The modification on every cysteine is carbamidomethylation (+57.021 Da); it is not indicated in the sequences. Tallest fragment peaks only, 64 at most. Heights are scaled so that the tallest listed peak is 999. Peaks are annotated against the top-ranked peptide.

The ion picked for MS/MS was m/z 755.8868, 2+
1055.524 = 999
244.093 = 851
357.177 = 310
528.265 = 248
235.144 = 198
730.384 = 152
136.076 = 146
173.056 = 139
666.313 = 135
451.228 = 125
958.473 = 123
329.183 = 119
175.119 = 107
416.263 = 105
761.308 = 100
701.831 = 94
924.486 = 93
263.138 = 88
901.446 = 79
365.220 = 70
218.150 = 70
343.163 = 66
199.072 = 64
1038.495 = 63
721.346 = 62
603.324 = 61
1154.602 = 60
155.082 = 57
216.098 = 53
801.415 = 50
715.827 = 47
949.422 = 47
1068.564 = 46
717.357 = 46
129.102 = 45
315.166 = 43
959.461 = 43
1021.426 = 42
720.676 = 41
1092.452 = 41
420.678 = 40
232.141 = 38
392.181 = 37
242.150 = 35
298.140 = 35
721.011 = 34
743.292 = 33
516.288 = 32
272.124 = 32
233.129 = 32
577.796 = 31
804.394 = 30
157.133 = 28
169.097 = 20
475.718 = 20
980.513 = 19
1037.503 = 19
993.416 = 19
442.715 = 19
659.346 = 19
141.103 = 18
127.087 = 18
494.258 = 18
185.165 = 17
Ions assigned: y1 +R (175.119), y2 +G (232.141), y5 +GNI (516.288), y6 +S (603.324), y7 +N (717.357), y8 +S (804.394), y9 +P (901.446), y9^2 (451.228), y10 +G (958.473), y11 +P (1055.524), y11^2 (528.265), y12 +V (1154.602), y12^2 (577.796), b2 +DG (173.056), b3 +A (244.093), b4 +I (357.177), y9-17^2 (442.715), y11-18 (1037.503), y11-17 (1038.495), a3 (216.098), a4 (329.183), int(PG-28) (127.087), int(PG) (155.082), int(GAI) (242.150)
Best hit: DGAIVPGPSNSGNIGR (near certain)
Error: +3.6 ppm | Explained intensity: 61% | Bonds covered: 12 of 15 | Organism: Neurospora crassa | Order not fixed by the main ion series: D1-G2, G12-I14

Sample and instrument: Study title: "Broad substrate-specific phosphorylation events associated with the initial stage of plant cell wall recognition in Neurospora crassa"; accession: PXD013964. Organism: Neurospora crassa. Conditions of this sample: strain: FGSC 2489; genotype: wild type; medium: Vogel's salts, pre-grown on 2% sucrose; treatment: D-galacturonic acid + L-rhamnose; dose: 1 mM each; time: 2 minute. Cleavage enzyme: trypsin. Data were collected on Q Exactive.